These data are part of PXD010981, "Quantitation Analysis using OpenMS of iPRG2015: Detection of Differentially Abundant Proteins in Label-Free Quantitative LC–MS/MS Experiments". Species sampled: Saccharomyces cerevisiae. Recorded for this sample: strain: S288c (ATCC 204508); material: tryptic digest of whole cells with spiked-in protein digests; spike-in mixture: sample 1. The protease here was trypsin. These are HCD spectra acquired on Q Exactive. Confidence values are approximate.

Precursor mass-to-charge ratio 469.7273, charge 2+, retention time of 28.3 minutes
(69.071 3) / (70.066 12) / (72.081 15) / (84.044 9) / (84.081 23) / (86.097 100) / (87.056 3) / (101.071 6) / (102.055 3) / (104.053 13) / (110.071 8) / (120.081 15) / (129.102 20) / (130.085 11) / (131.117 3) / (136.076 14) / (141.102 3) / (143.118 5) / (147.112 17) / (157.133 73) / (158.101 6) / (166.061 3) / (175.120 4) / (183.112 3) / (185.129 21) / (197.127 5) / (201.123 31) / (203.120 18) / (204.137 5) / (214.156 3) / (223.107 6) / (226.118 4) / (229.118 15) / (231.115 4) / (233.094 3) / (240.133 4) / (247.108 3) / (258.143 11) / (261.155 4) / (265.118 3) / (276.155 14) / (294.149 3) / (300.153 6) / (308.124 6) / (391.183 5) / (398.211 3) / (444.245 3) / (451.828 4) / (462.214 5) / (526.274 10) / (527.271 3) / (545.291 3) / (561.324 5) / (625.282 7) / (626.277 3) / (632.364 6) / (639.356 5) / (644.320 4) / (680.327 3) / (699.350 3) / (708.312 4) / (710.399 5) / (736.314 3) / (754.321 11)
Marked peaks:
84.04,imm. E-H2O
84.08,imm. K-NH3
86.10,imm. L/I
102.06,imm. E
129.10,y1-H2O
130.09,y1-NH3
136.08,imm. Y
147.11,y1
157.13,a2
185.13,b2
258.14,y2-H2O
276.16,y2
391.18,y3
462.21,y4
625.28,y5
736.31,y6-H2O
754.32,y6
Top candidate: AIEYADEK [99%]
Mods: none | Elemental formula: C41H63N9O16 | Theoretical neutral mass: 937.4393 Da | Cleavages seen: 6 of 7 | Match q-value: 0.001 | From protein: Delta-1-pyrroline-5-carboxylate dehydrogenase, mitochondrial (PUT2, P07275) | Species: Saccharomyces cerevisiae | Measured neutral mass: 937.440 Da
Further peaks fit a co-eluting peptide: DLAIGAHGGK/2 at m/z 469.75, with b2 229.12, y3 261.16, b3 300.15, y4 398.21, y6 526.27, y7 639.36